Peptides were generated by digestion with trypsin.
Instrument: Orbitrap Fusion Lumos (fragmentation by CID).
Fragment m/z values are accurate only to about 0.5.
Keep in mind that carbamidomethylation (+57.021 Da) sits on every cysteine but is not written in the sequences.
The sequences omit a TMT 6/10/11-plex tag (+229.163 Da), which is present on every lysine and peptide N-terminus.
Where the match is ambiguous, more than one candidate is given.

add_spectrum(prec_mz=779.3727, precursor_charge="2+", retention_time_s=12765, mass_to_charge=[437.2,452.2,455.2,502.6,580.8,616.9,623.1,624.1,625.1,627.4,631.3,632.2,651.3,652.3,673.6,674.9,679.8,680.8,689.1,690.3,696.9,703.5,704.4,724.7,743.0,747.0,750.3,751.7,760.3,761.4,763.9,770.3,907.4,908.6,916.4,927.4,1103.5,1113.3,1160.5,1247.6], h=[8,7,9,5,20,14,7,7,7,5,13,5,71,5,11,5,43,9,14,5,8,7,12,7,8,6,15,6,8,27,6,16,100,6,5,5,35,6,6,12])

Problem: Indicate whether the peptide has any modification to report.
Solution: No, there is none to report.

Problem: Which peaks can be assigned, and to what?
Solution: 455.2: y4 | 651.3: y6 +PV | 927.4: y8 +FE | 631.3: b3 +TNW | 907.4: b5 +FE | 1103.5: b7 +PV | 1160.5: b8 +G | 1247.6: b9 +S | 437.2: y4-H2O | 760.3: b4-H2O | 761.4: b4-NH3 | 750.3: a4 | 770.3: prec-H2O(2+) | 632.2: b3 13C | 652.3: y6 13C | 908.6: b5 13C

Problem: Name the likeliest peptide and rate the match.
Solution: {"TNWFEPVGSEY": "99%"}

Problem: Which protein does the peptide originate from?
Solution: Dimethylglycine dehydrogenase, mitochondrial (Dmgdh, A0A0G2K9Y2), residues 532 to 542.

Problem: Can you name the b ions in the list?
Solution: b3, b5, b7, b8 and b9.

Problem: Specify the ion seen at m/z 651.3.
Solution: m/z 651.3 is due to y6, that is, the last 6 residues (PVGSEY), charge 1+.

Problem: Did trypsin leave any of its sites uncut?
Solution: Missed sites: 0.